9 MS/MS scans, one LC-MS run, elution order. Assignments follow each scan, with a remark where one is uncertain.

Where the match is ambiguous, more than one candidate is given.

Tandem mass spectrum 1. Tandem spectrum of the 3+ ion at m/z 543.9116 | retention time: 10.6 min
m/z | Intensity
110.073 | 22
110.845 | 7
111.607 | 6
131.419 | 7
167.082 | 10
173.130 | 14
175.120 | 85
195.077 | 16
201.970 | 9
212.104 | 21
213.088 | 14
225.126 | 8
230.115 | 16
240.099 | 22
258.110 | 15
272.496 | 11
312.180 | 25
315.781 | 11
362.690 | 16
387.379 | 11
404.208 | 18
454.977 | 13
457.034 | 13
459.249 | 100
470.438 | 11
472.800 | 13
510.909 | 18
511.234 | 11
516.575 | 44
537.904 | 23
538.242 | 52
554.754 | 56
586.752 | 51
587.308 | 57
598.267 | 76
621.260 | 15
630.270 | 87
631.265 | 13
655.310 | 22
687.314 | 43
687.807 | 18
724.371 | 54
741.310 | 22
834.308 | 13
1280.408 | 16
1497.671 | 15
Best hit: QELSGEDM[+15.9949]HQFHR
ID confidence: very strong
Alternatives: none found
Formula: C67H100N22O24S
Mass error: +7.9 ppm
Peak assignments: 459.249: y3 | 630.270: y10^2 | 175.120: y1 | 598.267: y10-64^2 | 587.308: y4 | 554.754: y9-64^2 | 724.371: y5 | 586.752: y9^2 | 312.180: y2 | 537.904: precursor-18^3 | 240.099: b2-18 | 110.073: imm. H | 741.310: b7-18 | 362.690: y5^2 | 230.115: a2 | 258.110: b2 | 621.260: y10-18^2

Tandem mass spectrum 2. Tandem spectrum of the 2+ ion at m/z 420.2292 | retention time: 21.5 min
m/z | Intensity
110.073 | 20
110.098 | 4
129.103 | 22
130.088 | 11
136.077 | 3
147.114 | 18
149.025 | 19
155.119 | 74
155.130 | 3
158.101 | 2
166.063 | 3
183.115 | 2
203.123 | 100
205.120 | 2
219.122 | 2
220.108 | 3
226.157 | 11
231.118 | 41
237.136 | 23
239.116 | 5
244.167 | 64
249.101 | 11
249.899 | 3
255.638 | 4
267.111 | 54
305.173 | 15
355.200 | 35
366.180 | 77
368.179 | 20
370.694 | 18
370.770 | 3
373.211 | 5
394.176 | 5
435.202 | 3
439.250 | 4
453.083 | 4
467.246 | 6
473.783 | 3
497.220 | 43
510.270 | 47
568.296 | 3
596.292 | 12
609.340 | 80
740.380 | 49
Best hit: VMVHEPK
ID confidence: very strong
Alternatives: none found
Formula: C37H62N10O10S
Mass error: +8.0 ppm
Peak assignments: 203.123: a2 | 609.340: y5 | 366.180: internal VHE | 244.167: y2 | 267.111: internal HE | 740.380: y6 | 510.270: y4 | 497.220: internal MVHE | 231.118: b2 | 355.200: y3-18 | 237.136: internal VH | 129.103: y1-18 | 110.073: imm. H | 368.179: internal MVH | 370.694: y6^2 | 147.114: y1 | 305.173: y5^2 | 596.292: b5 | 130.088: y1-17 | 226.157: y2-18 | 249.101: internal HE-18 | 467.246: b4 | 373.211: y3 | 239.116: internal HE-28 | 255.638: y4^2 | 439.250: a4 | 568.296: a5

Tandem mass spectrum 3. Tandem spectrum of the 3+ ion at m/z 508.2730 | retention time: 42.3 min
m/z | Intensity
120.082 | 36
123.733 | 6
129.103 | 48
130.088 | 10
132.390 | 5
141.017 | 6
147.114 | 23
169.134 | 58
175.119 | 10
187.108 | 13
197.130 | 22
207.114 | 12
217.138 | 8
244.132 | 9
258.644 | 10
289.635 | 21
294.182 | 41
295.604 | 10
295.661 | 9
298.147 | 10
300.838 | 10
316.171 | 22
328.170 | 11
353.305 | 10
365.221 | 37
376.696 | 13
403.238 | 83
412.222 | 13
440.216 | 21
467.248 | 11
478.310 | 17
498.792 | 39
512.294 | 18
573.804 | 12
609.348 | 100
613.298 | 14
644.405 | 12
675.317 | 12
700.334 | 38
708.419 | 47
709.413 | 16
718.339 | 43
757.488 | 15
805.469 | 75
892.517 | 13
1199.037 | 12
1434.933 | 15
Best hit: KDVNSSSPVMLAFK
ID confidence: very strong
Alternatives: none found
Formula: C67H111N17O21S
Mass error: +7.3 ppm
Peak assignments: 609.348: y5 | 403.238: y7^2 | 805.469: y7 | 169.134: internal PV-28 | 129.103: y1-18 | 708.419: y6 | 718.339: b7 | 294.182: y2 | 700.334: b7-18 | 365.221: y3 | 120.082: imm. F | 147.114: y1 | 197.130: internal PV | 316.171: internal MLA | 440.216: b4-17 | 512.294: internal PVMLA | 478.310: y4 | 613.298: b6-18 | 328.170: internal PVM | 130.088: y1-17 | 244.132: b2

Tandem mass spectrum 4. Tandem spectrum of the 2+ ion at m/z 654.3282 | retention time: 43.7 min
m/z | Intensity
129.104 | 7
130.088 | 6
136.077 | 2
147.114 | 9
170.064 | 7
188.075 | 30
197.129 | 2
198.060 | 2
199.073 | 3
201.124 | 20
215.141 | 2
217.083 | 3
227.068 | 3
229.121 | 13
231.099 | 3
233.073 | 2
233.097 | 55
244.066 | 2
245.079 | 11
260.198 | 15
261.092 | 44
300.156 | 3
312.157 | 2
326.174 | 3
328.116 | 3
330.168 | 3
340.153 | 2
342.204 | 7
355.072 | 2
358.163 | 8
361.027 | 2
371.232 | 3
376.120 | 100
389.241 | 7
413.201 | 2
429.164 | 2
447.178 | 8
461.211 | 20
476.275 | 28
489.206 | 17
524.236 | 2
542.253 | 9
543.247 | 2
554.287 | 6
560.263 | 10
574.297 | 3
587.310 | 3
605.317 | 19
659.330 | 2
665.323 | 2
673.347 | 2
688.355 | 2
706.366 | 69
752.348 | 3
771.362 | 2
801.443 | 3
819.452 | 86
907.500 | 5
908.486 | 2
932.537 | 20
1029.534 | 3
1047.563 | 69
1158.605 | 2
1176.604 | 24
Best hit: MEDILTESEIK
ID confidence: very strong
Alternatives: none found
Formula: C55H94N12O22S
Mass error: +7.0 ppm
Peak assignments: 376.120: b3 | 819.452: y7 | 1047.563: y9 | 706.366: y6 | 233.097: a2 | 261.092: b2 | 476.275: y4 | 1176.604: y10 | 932.537: y8 | 461.211: a4 | 201.124: internal DI-28 | 605.317: y5 | 489.206: b4 | 260.198: y2 | 229.121: internal DI | 245.079: internal ED | 147.114: y1 | 447.178: internal TESE | 358.163: internal EDI | 129.104: y1-18 | 342.204: internal DIL | 389.241: y3 | 130.088: y1-17 | 217.083: internal ES | 371.232: y3-18 | 587.310: y5-18 | 801.443: y7-18 | 227.068: internal ED-18 | 231.099: internal TE | 330.168: internal SEI | 199.073: internal ES-18 | 688.355: y6-18 | 1158.605: y10-18 | 312.157: internal SEI-18 | 215.141: internal LT | 197.129: internal LT-18 | 340.153: internal EDI-18

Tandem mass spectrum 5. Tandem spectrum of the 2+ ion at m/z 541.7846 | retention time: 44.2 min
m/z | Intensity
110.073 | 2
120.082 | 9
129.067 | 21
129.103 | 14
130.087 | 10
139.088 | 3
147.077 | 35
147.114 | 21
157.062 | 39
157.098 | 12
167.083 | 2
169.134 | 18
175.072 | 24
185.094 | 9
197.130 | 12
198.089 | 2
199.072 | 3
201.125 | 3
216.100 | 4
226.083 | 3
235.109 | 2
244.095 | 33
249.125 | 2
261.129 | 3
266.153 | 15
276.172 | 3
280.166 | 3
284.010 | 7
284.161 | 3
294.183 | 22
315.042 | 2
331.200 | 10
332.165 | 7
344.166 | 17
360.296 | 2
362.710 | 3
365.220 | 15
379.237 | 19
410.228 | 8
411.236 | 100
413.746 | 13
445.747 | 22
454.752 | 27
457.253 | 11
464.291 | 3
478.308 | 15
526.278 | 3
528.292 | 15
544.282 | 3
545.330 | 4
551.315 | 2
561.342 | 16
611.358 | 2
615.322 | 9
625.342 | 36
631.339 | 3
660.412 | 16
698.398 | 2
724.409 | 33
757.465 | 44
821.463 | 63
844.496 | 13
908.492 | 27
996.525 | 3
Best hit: SSSPVM[+15.9949]LAFK
ID confidence: very strong
Alternatives: none found
Formula: C48H79N11O15S
Mass error: +6.3 ppm
Peak assignments: 411.236: y7^2 | 821.463: y7 | 757.465: y7-64 | 157.062: b2-18 | 625.342: y5 | 147.077: a2 | 244.095: b3-18 | 724.409: y6 | 908.492: y8 | 454.752: y8^2 | 175.072: b2 | 294.183: y2 | 445.747: y8-18^2 | 147.114: y1 | 379.237: y7-64^2 | 169.134: internal PV-28 | 344.166: internal PVM[+15.9949] | 561.342: y5-64 | 660.412: y6-64 | 365.220: y3 | 266.153: internal SPV-18 | 528.292: internal PVM[+15.9949]LA | 478.308: y4 | 129.103: y1-18 | 844.496: y8-64 | 197.130: internal PV | 157.098: internal SP-28 | 457.253: internal PVM[+15.9949]L | 130.087: y1-17 | 120.082: imm. F | 185.094: internal SP | 332.165: internal M[+15.9949]LA | 276.172: y2-18 | 261.129: internal M[+15.9949]L | 284.161: internal SPV | 362.710: y6^2 | 167.083: internal SP-18

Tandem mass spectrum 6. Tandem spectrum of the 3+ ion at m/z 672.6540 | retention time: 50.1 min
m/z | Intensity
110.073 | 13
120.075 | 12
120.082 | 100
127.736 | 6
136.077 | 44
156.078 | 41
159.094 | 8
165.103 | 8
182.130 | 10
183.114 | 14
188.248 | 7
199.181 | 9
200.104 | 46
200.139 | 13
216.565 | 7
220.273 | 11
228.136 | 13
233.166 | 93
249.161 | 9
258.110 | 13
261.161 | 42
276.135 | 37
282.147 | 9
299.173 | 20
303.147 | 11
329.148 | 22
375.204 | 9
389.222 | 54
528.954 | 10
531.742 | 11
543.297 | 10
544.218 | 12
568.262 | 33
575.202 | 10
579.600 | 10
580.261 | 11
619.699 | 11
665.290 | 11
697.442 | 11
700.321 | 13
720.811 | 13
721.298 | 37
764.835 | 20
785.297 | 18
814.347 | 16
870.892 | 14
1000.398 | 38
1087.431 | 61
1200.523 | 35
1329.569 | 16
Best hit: IFQVAQELSGEDMHQFH
ID confidence: very strong
Alternatives: none found
Formula: C89H130N24O28S
Mass error: +9.6 ppm
Peak assignments: 120.082: imm. F | 233.166: a2 | 1087.431: y9 | 389.222: b3 | 200.104: internal AQ | 261.161: b2 | 156.078: y1 | 1000.398: y8 | 276.135: internal FQ | 1200.523: y10 | 568.262: y4 | 329.148: internal AQE | 764.835: y13^2 | 299.173: internal QVA | 1329.569: y11 | 814.347: y6 | 110.073: imm. H | 720.811: y12-17^2 | 258.110: internal QE | 200.139: internal QV-28 | 228.136: internal QV | 544.218: y9^2 | 303.147: y2 | 665.290: y11^2 | 375.204: internal FQV

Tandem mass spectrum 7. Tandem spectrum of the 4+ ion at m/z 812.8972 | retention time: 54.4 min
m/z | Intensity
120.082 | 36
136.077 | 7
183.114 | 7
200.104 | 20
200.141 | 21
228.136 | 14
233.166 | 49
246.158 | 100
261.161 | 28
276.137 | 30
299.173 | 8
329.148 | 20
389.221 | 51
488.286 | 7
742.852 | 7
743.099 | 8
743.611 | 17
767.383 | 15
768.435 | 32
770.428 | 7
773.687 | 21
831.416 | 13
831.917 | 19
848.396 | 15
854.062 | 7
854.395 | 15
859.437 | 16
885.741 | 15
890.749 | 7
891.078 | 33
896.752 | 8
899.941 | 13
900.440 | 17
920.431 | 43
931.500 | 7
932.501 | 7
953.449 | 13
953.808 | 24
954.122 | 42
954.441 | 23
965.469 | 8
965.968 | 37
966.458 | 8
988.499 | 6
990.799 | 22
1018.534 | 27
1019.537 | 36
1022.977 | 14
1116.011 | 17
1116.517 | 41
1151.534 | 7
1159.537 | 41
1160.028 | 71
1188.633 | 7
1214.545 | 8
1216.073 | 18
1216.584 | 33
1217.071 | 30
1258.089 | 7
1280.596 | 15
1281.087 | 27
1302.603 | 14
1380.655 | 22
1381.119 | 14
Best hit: IFQVAQELSGEDMHQFHRAITTGLQEYV as its M+1 isotope
ID confidence: weak
Alternatives: IFQVAQ[+0.9840]ELSGEDMHQFHRAITTGLQEYV (weak)
Peak assignments for the first candidate: 1160.028: y20^2 | 389.221: b3 | 233.166: a2 | 1116.517: y19^2 | 965.968: y16^2 | 120.082: imm. F | 1216.584: y21^2 | 261.161: b2 | 1281.087: y22^2 | 953.808: y25^3 | 1380.655: y24^2 | 773.687: y20^3 | 831.917: y14^2 | 900.440: y15^2 | 854.395: y22^3 | 848.396: b15-18^2 | 1151.534: y20-17^2 | 488.286: b4 | 136.077: imm. Y

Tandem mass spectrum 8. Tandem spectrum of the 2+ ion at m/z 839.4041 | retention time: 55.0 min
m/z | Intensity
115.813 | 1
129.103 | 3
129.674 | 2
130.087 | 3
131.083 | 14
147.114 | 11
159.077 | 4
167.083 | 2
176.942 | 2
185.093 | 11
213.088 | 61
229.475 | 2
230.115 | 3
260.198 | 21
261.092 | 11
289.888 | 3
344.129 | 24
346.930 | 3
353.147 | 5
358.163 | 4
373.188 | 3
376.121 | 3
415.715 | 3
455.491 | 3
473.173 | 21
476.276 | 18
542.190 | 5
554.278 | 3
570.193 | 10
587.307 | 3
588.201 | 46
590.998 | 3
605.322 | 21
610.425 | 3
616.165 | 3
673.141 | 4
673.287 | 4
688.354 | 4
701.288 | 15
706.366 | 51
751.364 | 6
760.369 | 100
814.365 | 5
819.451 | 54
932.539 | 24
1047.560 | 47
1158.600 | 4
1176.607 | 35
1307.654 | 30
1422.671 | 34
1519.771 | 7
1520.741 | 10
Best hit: SAPDMEDILTESEIK
ID confidence: very strong
Alternatives: none found
Formula: C70H116N16O29S
Mass error: +7.2 ppm
Peak assignments: 760.369: y13^2 | 213.088: internal PD | 819.451: y7 | 706.366: y6 | 1047.560: y9 | 588.201: internal PDMED | 1176.607: y10 | 1422.671: y12 | 1307.654: y11 | 932.539: y8 | 344.129: internal PDM | 260.198: y2 | 605.322: y5 | 473.173: internal PDME | 476.276: y4 | 701.288: internal PDMEDI | 131.083: a2 | 185.093: internal PD-28 | 147.114: y1 | 261.092: internal ME | 751.364: y13-18^2 | 353.147: b4-18 | 688.354: y6-18 | 1158.600: y10-18 | 159.077: b2 | 358.163: internal EDI | 376.121: internal DME | 587.307: y5-18 | 130.087: y1-17 | 129.103: y1-18

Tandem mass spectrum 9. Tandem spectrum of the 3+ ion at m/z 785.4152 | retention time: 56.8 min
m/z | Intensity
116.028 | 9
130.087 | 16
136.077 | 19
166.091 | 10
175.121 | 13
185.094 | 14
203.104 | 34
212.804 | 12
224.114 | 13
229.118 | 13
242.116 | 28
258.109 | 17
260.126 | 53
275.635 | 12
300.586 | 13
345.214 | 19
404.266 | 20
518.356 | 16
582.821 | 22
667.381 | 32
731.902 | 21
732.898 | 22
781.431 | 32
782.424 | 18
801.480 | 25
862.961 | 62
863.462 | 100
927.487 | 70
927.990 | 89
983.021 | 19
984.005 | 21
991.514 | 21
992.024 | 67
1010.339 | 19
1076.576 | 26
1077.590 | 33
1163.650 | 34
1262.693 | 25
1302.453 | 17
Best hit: TTGLQEYVEAVSFQHFIKTR
ID confidence: very strong
Alternatives: none found
Formula: C107H164N28O32
Mass error: +7.3 ppm
Peak assignments: 863.462: y14^2 13C | 927.990: y15^2 13C | 927.487: y15^2 | 862.961: y14^2 | 260.126: b3 | 1163.650: y9 | 203.104: b2 | 781.431: y13^2 | 667.381: y11^2 | 242.116: b3-18 | 1076.576: y18^2 | 801.480: y6 | 1262.693: y10 | 991.514: y16^2 | 731.902: y12^2 | 404.266: y3 | 983.021: y16-17^2 | 136.077: imm. Y | 258.109: internal QE | 185.094: b2-18 | 229.118: internal VE | 175.121: y1

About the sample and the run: Material from Homo sapiens was analysed. Fragmentation was done with HCD.